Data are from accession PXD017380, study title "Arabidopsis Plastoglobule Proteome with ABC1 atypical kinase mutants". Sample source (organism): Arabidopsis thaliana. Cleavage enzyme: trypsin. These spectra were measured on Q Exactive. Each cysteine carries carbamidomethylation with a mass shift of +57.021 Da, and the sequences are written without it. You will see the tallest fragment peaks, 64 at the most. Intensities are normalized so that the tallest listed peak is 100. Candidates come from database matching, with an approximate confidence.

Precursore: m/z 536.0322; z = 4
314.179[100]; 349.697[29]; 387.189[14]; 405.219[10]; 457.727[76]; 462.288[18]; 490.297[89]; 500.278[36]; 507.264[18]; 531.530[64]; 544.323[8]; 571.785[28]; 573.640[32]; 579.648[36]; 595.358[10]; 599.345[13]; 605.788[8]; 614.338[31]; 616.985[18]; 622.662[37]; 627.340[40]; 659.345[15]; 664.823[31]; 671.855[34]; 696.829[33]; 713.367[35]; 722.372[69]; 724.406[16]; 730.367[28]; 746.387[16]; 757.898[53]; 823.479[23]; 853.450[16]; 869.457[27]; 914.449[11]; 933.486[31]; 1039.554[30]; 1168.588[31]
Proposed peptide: RIYGHATDVEIRPLDEEK (near certain, 99%)
Mass error: +3.9 ppm
Matched intensity: 68%
Cleavages seen: 9 of 17
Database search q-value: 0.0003
Order not fixed by the main ion series: R1-H5, I11-R12, P13-D15, E17-K18
Labelled peaks: 730.37 (y6) | 500.28 (y8++) | 614.34 (y10++) | 671.86 (y11++) | 722.37 (y12++) | 757.90 (y13++) | 627.34 (b5) | 314.18 (b5++) | 349.70 (b6++) | 914.45 (b8) | 457.73 (b8++) | 507.26 (b9++) | 571.79 (b10++) | 579.65 (b15+++) | 933.49 (b16++) | 622.66 (b16+++) | 387.19 (y3-H2O) | 869.46 (y7-NH3) | 713.37 (y12-H2O++) | 746.39 (b13-NH3++) | 599.35 (a5) | 531.53 (p-H2O++++)